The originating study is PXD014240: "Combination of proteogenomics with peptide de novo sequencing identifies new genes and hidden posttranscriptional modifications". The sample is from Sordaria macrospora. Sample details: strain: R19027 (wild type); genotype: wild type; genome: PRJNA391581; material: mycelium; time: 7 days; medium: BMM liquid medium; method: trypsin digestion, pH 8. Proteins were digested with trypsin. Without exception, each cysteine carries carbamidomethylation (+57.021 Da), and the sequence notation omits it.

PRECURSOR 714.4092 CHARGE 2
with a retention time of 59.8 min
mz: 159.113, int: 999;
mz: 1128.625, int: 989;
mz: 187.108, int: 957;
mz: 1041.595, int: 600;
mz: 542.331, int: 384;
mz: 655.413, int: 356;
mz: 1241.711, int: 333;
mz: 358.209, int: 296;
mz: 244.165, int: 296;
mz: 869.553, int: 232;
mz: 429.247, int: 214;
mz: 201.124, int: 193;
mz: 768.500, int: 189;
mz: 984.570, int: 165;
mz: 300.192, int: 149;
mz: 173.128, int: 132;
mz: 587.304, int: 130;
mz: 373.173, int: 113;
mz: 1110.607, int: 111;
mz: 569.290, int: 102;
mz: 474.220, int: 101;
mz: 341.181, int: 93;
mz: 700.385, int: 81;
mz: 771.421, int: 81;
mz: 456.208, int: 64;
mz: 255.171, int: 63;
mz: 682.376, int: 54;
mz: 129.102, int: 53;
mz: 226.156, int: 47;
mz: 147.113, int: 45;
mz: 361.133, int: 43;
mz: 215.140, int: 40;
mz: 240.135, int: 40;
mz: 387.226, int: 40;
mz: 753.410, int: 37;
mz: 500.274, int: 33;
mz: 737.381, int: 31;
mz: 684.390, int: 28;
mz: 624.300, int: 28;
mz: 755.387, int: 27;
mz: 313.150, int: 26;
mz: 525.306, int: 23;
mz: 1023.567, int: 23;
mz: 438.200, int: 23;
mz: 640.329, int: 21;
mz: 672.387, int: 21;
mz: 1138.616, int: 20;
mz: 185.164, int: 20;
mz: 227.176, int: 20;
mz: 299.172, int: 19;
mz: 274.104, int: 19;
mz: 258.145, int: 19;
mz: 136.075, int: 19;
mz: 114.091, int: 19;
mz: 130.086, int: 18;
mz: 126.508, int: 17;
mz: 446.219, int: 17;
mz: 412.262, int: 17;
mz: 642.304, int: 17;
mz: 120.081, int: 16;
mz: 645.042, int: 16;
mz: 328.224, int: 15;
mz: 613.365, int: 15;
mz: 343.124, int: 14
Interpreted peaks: y1-H2O = 129.102, y1-NH3 = 130.086, y1 = 147.113, a2 = 159.113, int LS-CO = 173.128, b2 = 187.108, int LS = 201.124, int TL = 215.140, y2-H2O = 226.156, int LI = 227.176, int LSG-H2O = 240.135, y2 = 244.165, int LSG = 258.145, int GDT = 274.104, int LAN = 299.172, b3 = 300.192, int TLI = 328.224, y3-NH3 = 341.181, y3 = 358.209, int SGDT = 361.133, int LSGD = 373.173, b4 = 387.226, y4 = 429.247, y5-NH3 = 525.306, y5 = 542.331, b7-H2O = 642.304, y6 = 655.413, b8-H2O = 755.387, y7 = 768.500, y8 = 869.553, y9 = 984.570, y10 = 1041.595, y11-H2O = 1110.607, y11 = 1128.625, y12 = 1241.711
Call: SVLSGDTLILANPK
Estimated confidence: 99%
Modifications: none | Chemical formula: C63H110N16O21 | Calculated mass: 1426.8031 Da | Error: +0.5 ppm | Share of listed intensity explained: 87% | Organism: Sordaria macrospora | Measured neutral mass: 1426.804 Da